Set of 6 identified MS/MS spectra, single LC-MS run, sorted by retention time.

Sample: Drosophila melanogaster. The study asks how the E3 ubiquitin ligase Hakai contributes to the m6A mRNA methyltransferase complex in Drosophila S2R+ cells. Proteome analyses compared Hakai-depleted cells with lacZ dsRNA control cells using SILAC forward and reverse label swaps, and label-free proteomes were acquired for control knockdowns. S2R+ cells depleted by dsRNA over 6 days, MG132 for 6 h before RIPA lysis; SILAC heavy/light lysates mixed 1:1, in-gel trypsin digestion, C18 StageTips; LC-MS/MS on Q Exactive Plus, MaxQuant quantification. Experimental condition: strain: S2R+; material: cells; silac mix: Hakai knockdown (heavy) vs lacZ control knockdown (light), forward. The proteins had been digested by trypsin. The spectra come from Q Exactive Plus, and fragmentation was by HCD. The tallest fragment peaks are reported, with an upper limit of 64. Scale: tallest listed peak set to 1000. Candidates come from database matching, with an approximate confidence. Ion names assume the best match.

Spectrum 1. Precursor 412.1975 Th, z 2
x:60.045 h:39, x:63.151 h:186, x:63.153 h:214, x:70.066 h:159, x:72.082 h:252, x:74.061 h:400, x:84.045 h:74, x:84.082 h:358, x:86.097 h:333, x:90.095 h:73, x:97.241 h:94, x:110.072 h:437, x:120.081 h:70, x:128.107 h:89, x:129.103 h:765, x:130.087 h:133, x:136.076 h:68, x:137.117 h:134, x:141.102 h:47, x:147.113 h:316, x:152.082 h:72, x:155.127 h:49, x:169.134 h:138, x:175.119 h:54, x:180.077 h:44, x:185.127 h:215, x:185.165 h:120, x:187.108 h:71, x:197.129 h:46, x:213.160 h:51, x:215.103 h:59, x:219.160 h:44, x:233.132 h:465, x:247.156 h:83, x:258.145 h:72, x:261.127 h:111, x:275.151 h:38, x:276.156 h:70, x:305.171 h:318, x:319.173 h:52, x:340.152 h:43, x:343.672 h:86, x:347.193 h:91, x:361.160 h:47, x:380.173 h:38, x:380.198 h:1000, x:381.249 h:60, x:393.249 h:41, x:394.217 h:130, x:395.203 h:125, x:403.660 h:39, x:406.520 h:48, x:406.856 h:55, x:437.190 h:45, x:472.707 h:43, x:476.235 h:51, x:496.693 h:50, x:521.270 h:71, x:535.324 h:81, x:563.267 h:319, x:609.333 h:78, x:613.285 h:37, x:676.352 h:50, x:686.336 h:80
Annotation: {"y(1) +K": 147.11, "y(2) +E": 276.16, "y(3) +A": 347.19, "y(4) +E": 476.24, "y(5) +S": 563.27, "y(6) +L": 676.35, "b(2) +M(ox)L": 261.13, "y(1)-18": 129.10, "y(1)-17": 130.09, "y(2)-18": 258.15, "b(2)-64": 197.13, "b(6)-64": 613.29, "a(2)": 233.13, "precursor-64(2+)": 380.20, "S immonium": 60.05, "E-18 immonium": 84.05, "K-17 immonium": 84.08, "L/I immonium": 86.10}
Putative peptide: M(ox)LSEAEK (confident, 99%)
Modified residues: oxidation on M1
Monoisotopic mass: 822.3793 Da
Precursor neutral mass: 822.380 Da
Residues the ladder does not order: none

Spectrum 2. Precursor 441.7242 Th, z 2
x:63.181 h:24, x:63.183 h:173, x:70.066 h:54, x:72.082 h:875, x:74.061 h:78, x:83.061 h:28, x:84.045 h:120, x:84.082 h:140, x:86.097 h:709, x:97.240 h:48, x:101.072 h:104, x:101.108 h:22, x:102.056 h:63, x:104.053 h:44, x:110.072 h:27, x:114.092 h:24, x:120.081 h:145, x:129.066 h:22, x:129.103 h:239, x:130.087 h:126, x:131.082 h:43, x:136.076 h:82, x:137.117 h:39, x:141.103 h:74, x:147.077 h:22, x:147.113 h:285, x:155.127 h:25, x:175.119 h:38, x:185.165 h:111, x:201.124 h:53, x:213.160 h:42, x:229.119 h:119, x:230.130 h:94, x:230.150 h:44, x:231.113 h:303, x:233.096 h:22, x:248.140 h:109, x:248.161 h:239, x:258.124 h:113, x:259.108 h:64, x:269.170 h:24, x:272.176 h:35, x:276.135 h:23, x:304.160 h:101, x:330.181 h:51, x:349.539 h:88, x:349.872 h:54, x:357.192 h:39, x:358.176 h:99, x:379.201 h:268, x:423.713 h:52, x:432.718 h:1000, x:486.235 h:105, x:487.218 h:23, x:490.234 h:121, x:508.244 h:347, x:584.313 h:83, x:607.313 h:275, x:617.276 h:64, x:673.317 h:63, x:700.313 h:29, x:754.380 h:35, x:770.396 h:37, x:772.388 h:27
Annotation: {"y(1) +K": 147.11, "y(2) +T": 248.16, "y(3) +M": 379.20, "y(4) +E": 508.24, "y(5) +V": 607.31, "y(5)(2+)": 304.16, "y(6) +F": 754.38, "b(2) +QF": 276.14, "y(1)-18": 129.10, "y(1)-17": 130.09, "y(2)-18": 230.15, "y(4)-18": 490.23, "b(2)-18": 258.12, "b(2)-17": 259.11, "b(3)-18": 357.19, "b(3)-17": 358.18, "b(4)-18": 486.24, "b(4)-17": 487.22, "b(5)-18": 617.28, "a(1)": 101.07, "a(2)": 248.14, "precursor-18(2+)": 432.72, "int(VE-28)": 201.12, "int(VE)": 229.12, "int(MT)": 233.10, "V immonium": 72.08, "T immonium": 74.06, "E-18 immonium": 84.05, "K-17 immonium": 84.08, "K immonium": 101.11, "E immonium": 102.06, "M immonium": 104.05, "F immonium": 120.08}
Putative peptide: QFVEMTK (confident, 99%)
Modified residues: none
Monoisotopic mass: 881.4317 Da
Precursor neutral mass: 881.434 Da
Residues the ladder does not order: none

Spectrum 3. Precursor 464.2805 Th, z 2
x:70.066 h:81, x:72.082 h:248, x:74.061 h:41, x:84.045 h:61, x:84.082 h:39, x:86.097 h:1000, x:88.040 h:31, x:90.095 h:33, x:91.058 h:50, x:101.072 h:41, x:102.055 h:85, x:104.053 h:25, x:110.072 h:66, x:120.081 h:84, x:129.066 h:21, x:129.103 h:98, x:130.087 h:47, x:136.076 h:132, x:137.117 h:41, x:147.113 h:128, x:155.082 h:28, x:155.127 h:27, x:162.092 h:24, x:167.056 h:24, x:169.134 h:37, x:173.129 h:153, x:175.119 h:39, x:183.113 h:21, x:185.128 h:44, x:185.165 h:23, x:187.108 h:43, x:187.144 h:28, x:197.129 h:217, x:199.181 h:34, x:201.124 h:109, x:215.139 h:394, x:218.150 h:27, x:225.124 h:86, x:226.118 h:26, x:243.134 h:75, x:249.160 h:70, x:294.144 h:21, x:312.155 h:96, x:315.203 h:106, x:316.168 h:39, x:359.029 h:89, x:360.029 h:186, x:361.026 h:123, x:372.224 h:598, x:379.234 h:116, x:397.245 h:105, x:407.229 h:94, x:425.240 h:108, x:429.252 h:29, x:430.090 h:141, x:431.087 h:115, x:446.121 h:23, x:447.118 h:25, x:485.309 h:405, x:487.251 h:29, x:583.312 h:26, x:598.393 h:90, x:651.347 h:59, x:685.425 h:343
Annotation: {"y(1) +K": 147.11, "y(2) +A": 218.15, "y(3) +P": 315.20, "y(4) +G": 372.22, "y(5) +L": 485.31, "y(6) +L": 598.39, "y(7) +S": 685.43, "b(2) +EL": 243.13, "y(1)-18": 129.10, "y(1)-17": 130.09, "y(2)-17": 201.12, "b(2)-18": 225.12, "b(3)-18": 312.16, "b(4)-18": 425.24, "a(1)": 102.06, "a(2)": 215.14, "int(GP)": 155.08, "int(GPA)": 226.12, "P immonium": 70.07, "E-18 immonium": 84.05, "K-17 immonium": 84.08, "L/I immonium": 86.10}
Putative peptide: ELSLLGPAK (confident, 99%)
Modified residues: none
Monoisotopic mass: 926.5437 Da
Precursor neutral mass: 926.546 Da
Residues the ladder does not order: E1-L2

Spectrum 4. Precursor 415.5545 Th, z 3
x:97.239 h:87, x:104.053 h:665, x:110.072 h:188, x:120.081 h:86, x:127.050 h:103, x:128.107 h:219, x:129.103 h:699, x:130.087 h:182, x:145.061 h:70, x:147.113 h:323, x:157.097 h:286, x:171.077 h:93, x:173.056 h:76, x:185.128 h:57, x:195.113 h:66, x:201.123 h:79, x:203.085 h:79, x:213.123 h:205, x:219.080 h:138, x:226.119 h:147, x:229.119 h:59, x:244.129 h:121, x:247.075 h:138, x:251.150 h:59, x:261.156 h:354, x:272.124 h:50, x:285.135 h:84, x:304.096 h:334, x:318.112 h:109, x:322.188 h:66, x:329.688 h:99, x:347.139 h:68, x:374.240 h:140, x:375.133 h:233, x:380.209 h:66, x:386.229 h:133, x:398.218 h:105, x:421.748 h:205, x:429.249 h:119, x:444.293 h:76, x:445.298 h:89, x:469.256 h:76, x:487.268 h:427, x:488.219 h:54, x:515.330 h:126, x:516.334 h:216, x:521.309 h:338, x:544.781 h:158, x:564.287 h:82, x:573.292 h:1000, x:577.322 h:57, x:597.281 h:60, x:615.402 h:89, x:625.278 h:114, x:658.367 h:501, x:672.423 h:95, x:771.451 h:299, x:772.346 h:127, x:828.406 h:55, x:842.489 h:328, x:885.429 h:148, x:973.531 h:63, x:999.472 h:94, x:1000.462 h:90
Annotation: {"y(1) +K": 147.11, "y(2) +N": 261.16, "y(3) +L": 374.24, "y(4) +F": 521.31, "y(5) +H": 658.37, "y(5)(2+)": 329.69, "y(6) +L": 771.45, "y(6)(2+)": 386.23, "y(7) +A": 842.49, "y(7)(2+)": 421.75, "y(8) +M": 973.53, "y(8)(2+)": 487.27, "y(9)(2+) +D": 544.78, "y(10)(2+) +G": 573.29, "b(2) +VG": 157.10, "b(3) +D": 272.12, "y(1)-17": 130.09, "y(10)-18(2+)": 564.29, "a(2)": 129.10, "a(3)": 244.13, "int(GD-28)": 145.06, "int(GD)": 173.06, "int(AL)": 185.13, "int(MA)": 203.09, "int(DM-28)": 219.08, "int(DM)": 247.08, "int(LH)": 251.15, "int(HF)": 285.14, "int(GDM)": 304.10, "int(DMA)": 318.11, "int(ALH)": 322.19, "int(GDMA)": 375.13, "int(LHF)": 398.22, "int(ALHF)": 469.26, "M immonium": 104.05, "H immonium": 110.07, "F immonium": 120.08}
Putative peptide: VGDMALHFLNK (confident, 99%)
Modified residues: none
Monoisotopic mass: 1243.6383 Da
Precursor neutral mass: 1243.642 Da
Residues the ladder does not order: none

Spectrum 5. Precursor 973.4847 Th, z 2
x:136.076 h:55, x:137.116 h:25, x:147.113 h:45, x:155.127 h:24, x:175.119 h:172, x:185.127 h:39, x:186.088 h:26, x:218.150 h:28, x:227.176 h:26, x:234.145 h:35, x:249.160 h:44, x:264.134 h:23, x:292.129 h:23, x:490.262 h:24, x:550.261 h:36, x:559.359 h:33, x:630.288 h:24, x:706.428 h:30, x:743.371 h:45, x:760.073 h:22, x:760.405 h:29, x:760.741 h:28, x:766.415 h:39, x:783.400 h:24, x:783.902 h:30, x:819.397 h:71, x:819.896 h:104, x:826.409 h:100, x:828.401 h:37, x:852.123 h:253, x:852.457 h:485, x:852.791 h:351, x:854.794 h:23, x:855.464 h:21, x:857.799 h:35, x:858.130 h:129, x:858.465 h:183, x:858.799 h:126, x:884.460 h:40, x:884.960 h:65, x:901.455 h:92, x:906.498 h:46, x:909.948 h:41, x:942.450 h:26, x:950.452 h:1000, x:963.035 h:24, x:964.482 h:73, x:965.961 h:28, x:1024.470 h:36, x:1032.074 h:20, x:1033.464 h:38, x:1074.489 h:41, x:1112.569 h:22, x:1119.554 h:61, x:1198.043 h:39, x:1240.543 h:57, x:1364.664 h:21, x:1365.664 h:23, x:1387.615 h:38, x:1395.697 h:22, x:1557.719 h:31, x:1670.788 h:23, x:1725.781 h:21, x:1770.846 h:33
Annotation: {"y(1) +R": 175.12, "y(4) +ESV": 490.26, "y(9)": 1024.47, "y(11) +SE": 1240.54, "y(12) +F": 1387.62, "y(14) +GL": 1557.72, "y(15) +L": 1670.79, "b(5)": 559.36, "b(6) +F": 706.43, "precursor-18(2+)": 964.48}
Putative peptide: KFLGLFSESAFNDESVR (probable, 90%)
Modified residues: none
Monoisotopic mass: 1944.9581 Da
Precursor neutral mass: 1944.955 Da
Residues the ladder does not order: K1-F2, G4-L5, S7-E8, S9-D13, E14-V16

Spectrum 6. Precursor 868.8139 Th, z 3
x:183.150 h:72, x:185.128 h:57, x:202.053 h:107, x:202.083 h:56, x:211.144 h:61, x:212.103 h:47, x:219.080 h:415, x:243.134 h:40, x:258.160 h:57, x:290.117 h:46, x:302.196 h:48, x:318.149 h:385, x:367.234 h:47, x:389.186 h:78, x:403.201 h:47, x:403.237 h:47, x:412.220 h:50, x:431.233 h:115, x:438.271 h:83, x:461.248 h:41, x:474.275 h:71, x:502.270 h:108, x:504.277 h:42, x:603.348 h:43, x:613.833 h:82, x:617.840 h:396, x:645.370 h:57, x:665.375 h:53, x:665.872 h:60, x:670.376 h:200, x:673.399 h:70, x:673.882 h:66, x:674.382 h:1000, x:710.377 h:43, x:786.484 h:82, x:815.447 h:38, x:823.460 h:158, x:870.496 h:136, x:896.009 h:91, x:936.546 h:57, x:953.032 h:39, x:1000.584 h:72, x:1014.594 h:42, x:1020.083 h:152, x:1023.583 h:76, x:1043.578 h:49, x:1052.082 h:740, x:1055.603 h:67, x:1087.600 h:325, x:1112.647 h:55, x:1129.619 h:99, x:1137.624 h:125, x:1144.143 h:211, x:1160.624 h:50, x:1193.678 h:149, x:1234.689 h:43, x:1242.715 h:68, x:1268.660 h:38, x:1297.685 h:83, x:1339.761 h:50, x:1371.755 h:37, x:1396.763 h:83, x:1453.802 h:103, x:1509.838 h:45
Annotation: {"y(9)": 1160.62, "y(10) +H": 1297.69, "y(11) +V": 1396.76, "y(12) +I": 1509.84, "y(15)(2+) +PAL": 896.01, "y(16)(2+) +N": 953.03, "y(18)(2+) +PT": 1052.08, "y(19)(2+) +A": 1087.60, "y(20)(2+) +L": 1144.14, "y(21)(2+) +V": 1193.68, "b(2) +AM(ox)": 219.08, "b(3) +V": 318.15, "b(4) +L": 431.23, "b(5) +A": 502.27, "y(18)-64(2+)": 1020.08, "y(18)-17(2+)": 1043.58, "y(19)-64(2+)": 1055.60, "b(4)-64": 367.23, "b(5)-64": 438.27, "a(4)": 403.24, "a(5)": 474.28, "int(LA)": 185.13, "int(NP)": 212.10}
Putative peptide: AM(ox)VLAPTNPALIVHQAIM(ox)VLQWR (probable, 90%)
Modified residues: oxidation on M2 and oxidation on M18
Monoisotopic mass: 2603.4080 Da
Precursor neutral mass: 2603.420 Da
Residues the ladder does not order: A1-M2, P6-T7, P9-L11, Q15-R23